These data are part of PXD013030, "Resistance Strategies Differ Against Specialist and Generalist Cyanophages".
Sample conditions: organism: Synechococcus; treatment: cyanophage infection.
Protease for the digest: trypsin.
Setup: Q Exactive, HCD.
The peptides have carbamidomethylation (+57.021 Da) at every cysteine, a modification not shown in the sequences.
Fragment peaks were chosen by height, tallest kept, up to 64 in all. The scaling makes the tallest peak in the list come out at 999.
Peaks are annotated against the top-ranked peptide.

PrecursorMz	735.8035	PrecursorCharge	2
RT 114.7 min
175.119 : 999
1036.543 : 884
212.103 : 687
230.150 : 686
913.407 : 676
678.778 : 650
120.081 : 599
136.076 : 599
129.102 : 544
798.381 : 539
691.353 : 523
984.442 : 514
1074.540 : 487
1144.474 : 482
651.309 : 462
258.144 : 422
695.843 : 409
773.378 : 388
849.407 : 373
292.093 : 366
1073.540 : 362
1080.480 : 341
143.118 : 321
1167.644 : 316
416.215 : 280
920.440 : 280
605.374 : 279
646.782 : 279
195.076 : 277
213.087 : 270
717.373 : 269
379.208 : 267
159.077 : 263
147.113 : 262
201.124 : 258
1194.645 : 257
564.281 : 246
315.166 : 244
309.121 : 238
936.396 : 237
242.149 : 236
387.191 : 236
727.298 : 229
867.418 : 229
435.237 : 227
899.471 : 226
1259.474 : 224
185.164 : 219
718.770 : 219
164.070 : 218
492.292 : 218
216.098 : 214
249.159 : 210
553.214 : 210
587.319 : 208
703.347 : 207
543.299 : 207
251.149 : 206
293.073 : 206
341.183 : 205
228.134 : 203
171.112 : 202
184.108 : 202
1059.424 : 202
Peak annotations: 175.119 (y1); 435.237 (y3); 564.281 (y4); 651.309 (y5); 798.381 (y6); 913.407 (y7); 984.442 (y8); 1144.474 (y9); 678.778 (y11^2); 212.103 (b2); 849.407 (y7-CH4SO); 920.440 (y8-CH4SO); 1080.480 (y9-CH4SO); 646.782 (y11-CH4SO^2); 195.076 (b2-NH3); 309.121 (b3-H2O); 184.108 (a2); 120.081 (immonium F)
Sequence: NPDCADFSELM(ox)R
Chance of being right: 0.99
PTMs: oxidation on M11; Formula: C59H91N17O23S2; Precursor error: +0.6 ppm; Explained intensity: 37%; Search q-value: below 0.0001; Stretches of unproven order: L10-M11